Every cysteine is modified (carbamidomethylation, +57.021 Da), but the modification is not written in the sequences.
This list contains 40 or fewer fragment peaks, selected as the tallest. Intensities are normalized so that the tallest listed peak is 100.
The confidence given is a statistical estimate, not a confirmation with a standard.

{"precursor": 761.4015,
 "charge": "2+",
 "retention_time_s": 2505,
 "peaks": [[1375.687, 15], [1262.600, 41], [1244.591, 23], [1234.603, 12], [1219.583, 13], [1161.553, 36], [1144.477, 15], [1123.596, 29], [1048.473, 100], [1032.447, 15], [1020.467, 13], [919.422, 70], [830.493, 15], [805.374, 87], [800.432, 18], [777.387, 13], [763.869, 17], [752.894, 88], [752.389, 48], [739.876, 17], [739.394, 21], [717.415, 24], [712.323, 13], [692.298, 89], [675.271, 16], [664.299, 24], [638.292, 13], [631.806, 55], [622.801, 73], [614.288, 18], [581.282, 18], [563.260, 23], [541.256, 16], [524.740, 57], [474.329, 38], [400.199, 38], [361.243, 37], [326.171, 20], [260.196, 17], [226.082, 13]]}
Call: RQDYEINELTIK
Est. probability: 99%
Alternatives: none found
Modifications: none; Theoretical neutral mass: 1520.7835 Da; Bonds covered: 9 of 11; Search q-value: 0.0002; Stretches of unproven order: R1-D3
Fragment ions:
- 260.196: y2
- 361.243: y3
- 400.199: b3
- 474.329: y4
- 524.740: b8²⁺
- 563.260: b4
- 581.282: b9²⁺
- 622.801: b10-H2O²⁺
- 631.806: b10²⁺
- 675.271: b5-NH3
- 692.298: b5
- 717.415: y6
- 752.389: prec-H2O²⁺
- 752.894: prec-NH3²⁺
- 777.387: a6
- 805.374: b6
- 830.493: y7
- 919.422: b7
- 1048.473: b8
- 1161.553: b9
- 1234.603: a10
- 1244.591: b10-H2O
- 1262.600: b10
- 1375.687: b11

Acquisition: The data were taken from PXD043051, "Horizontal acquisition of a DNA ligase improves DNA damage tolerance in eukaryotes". Sampled organism(s): Adineta vaga. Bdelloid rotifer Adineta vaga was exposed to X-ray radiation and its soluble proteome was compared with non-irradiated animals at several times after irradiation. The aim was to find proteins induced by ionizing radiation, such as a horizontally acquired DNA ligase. Sample details: material: whole animal soluble protein extract. The peptides result from digestion with trypsin. Instrument for these spectra: timsTOF Pro.